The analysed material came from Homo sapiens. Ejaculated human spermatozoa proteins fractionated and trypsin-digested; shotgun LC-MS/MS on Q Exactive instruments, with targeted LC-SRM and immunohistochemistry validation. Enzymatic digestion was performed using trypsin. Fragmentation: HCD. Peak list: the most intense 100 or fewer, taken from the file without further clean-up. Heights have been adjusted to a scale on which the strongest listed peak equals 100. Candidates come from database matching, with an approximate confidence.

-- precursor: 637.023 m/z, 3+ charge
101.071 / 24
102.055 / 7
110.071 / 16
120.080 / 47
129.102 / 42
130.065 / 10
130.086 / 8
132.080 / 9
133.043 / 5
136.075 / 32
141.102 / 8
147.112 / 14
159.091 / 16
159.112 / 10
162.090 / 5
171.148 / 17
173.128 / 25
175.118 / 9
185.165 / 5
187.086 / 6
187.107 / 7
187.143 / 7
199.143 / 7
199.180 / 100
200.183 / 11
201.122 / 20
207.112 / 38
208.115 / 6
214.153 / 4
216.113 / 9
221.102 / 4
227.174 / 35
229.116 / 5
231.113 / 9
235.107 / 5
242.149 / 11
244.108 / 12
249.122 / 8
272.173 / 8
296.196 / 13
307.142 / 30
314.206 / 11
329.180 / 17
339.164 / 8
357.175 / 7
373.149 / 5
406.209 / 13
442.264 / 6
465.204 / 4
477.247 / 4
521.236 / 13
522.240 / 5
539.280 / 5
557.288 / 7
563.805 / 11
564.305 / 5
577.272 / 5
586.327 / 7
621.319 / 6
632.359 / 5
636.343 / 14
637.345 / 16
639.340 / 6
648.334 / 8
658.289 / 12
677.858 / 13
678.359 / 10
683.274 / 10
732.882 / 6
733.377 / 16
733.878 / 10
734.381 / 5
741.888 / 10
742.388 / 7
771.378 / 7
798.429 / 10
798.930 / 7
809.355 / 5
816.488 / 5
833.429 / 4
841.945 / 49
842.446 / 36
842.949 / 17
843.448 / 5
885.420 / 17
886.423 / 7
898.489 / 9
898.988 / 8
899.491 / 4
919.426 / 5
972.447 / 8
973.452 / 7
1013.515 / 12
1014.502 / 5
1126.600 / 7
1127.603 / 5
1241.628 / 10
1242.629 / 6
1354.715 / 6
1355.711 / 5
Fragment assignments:
imm. Q: 101.07
imm. H: 110.07
y1-H2O: 129.10
y1-NH3: 130.09
imm. C(cam): 133.04
y1: 147.11
int. LS-CO: 173.13
a2: 199.18
a2 M+1: 200.18
int. LS: 201.12
int. LQ-CO: 214.15
b2: 227.17
int. LD: 229.12
int. LQ: 242.15
b3-H2O: 296.20
y2: 307.14
b3: 314.21
int. SLQ: 329.18
int. QLD: 357.18
y3: 406.21
int. LSLQ: 442.26
y4: 521.24
y4 M+1: 522.24
y9++: 563.81
y9++ M+1: 564.31
y10++: 621.32
y5: 658.29
y11++: 677.86
y11++ M+1: 678.36
y12-H2O++: 732.88
y12-NH3++: 733.38
y12-NH3++ M+1: 733.88
y12-NH3++ M+2: 734.38
y12++: 741.89
y12++ M+1: 742.39
y6: 771.38
y13++: 798.43
y13++ M+1: 798.93
y14-NH3++: 833.43
y14++: 841.95
y14++ M+1: 842.45
y14++ M+2: 842.95
y14++ M+3: 843.45
y7: 885.42
y7 M+1: 886.42
y15++: 898.49
y15++ M+1: 898.99
y15++ M+2: 899.49
y8: 1013.52
y9: 1126.60
y9 M+1: 1127.60
y10: 1241.63
y10 M+1: 1242.63
y11: 1354.72
y11 M+1: 1355.71
Possible peptides:
#1 LLSLQLDIKNLHDVC(cam)K (0.99)
Modified residues: carbamidomethylation on C15
Molecular formula: C84H145N23O25S
Theoretical neutral mass: 1908.0503 Da
Intensity explained: 64%
Precursor neutral mass: 1908.047 Da